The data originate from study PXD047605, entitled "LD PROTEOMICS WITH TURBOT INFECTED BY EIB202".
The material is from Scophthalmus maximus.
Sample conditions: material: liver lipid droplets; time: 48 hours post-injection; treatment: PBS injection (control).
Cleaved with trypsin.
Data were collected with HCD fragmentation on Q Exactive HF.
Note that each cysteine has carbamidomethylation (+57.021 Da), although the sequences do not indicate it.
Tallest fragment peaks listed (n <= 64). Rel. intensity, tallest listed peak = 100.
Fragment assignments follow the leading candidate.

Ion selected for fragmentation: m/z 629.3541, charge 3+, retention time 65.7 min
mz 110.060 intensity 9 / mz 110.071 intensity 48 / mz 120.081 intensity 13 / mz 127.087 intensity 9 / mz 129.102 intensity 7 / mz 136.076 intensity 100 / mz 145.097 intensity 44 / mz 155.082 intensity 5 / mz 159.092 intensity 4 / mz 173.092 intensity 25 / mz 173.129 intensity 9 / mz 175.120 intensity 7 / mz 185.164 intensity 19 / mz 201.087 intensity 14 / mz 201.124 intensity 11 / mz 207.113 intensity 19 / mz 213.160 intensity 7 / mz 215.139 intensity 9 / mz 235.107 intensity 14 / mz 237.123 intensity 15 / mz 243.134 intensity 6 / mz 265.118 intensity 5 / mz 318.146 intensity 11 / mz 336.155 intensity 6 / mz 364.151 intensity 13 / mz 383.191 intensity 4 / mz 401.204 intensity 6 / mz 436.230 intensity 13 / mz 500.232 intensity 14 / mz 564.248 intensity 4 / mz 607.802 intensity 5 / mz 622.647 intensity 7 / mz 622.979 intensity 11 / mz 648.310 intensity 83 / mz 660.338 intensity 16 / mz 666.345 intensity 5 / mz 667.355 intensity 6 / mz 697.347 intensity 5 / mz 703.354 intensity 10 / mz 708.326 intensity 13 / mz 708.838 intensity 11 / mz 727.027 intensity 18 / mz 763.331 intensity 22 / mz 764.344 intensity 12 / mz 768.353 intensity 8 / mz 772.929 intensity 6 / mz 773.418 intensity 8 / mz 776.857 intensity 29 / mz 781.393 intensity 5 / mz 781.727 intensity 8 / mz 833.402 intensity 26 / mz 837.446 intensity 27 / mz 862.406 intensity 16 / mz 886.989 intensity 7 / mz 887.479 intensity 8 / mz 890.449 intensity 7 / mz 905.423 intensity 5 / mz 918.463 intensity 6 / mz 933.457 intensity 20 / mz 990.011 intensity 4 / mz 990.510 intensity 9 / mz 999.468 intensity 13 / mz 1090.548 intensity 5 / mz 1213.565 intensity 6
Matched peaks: y1 (175.120); y8 (918.463); y13++ (772.929); y14++ (837.446); y15++ (886.989); b2 (213.160); a2 (185.164); imm. F (120.081)
Rank 1: LVELRPFIN[+0.9840]DLLTEGR - 0.40
Measured neutral mass: 1885.040 Da